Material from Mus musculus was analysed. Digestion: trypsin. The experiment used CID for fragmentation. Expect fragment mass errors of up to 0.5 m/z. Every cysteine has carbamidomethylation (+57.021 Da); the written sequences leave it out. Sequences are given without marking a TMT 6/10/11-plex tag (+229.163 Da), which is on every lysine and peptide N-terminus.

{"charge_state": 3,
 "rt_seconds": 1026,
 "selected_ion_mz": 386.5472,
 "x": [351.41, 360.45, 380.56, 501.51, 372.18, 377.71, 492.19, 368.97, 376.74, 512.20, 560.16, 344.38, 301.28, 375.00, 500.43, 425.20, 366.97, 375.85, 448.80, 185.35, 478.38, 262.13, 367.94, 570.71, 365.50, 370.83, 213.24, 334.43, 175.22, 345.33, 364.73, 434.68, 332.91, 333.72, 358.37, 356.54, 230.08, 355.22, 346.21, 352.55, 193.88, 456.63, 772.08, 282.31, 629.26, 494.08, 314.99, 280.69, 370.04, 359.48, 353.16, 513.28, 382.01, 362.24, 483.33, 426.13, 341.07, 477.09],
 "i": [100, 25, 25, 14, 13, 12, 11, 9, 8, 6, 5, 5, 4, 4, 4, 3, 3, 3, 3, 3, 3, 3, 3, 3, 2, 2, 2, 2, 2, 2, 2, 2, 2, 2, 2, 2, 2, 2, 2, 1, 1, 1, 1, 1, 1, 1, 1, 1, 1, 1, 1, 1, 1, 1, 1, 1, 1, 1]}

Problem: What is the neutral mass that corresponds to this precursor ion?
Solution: From (m/z − 1.00728) × 3 we get 1156.620 Da.

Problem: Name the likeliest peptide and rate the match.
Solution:
  RPYSYSR (98%)

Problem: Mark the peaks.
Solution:
* 262.13 = y2
* 425.20 = y3
* 213.24 = y3^2
* 512.20 = y4
* 448.80 = b5^2
* 492.19 = b6^2
* 377.71 = y6-H2O^2
* 380.56 = p-H2O^3
* 426.13 = y3 13C
* 513.28 = y4 13C

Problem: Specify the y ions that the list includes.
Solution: y2, y3 and y4.